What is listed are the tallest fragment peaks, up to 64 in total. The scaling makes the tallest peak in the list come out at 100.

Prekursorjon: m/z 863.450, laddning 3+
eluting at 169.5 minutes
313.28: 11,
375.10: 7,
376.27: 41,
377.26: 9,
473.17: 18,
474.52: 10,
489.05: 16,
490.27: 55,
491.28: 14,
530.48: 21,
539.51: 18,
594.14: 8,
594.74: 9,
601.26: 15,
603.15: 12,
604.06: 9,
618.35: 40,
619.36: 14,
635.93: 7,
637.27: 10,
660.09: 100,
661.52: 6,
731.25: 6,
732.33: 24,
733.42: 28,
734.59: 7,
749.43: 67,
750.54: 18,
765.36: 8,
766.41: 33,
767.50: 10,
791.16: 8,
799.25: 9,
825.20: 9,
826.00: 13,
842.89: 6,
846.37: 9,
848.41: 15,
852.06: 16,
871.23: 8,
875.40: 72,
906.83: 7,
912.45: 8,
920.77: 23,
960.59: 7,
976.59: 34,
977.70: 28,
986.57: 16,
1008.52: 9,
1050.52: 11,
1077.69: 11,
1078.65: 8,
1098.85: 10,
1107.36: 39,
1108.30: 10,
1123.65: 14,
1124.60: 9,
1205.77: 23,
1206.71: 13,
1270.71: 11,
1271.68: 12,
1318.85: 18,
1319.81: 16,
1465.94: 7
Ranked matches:
1) (+229.16)-FIM(+15.99)EPITQIFDC(+57.02)VMQNK(+229.16) - 99%
Chemical formula: C110[13C]8H188N24[15N]2O32S3
Calculated monoisotopic mass: 2587.3254 Da
Bonds covered: 11 of 16
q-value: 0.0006
Measured neutral mass: 2587.328 Da
Termini: one end was not made by the enzyme
Matched peaks:
  376.27 y1 +K(+229.16)
  618.35 y3 +QN
  749.43 y4 +M
  375.10 y4++
  848.41 y5 +V
  1008.52 y6 +C(+57.02)
  1123.65 y7 +D
  1270.71 y8 +F
  635.93 y8++
  912.45 y13++
  637.27 b3 +(+229.16)-FIM(+15.99)
  766.41 b4 +E
  1077.69 b7 +PIT
  1205.77 b8 +Q
  1318.85 b9 +I
  660.09 b9++
  1465.94 b10 +F
  733.42 b10++
  791.16 b11++ +D
  871.23 b12++ +C(+57.02)
  920.77 b13++ +V
  1107.36 b16++ +MQN
  490.27 y2 or b2
  976.59 y14++ or b6
  750.54 y4 M+1
  767.50 b4 M+1
  1078.65 b7 M+1
  1124.60 y7 M+1
  1206.71 b8 M+1
  1319.81 b9 M+1

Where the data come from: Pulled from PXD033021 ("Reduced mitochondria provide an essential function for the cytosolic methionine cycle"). The material is from Paratrimastix pyriformis. Sample conditions: material: cells; tmt channels: differential centrifugation subcellular fractions (LOPIT). The protease used was trypsin. Spectra were acquired by CID fragmentation; the instrument was Orbitrap Fusion. Fragment masses are of low resolution, good to about 0.5 m/z.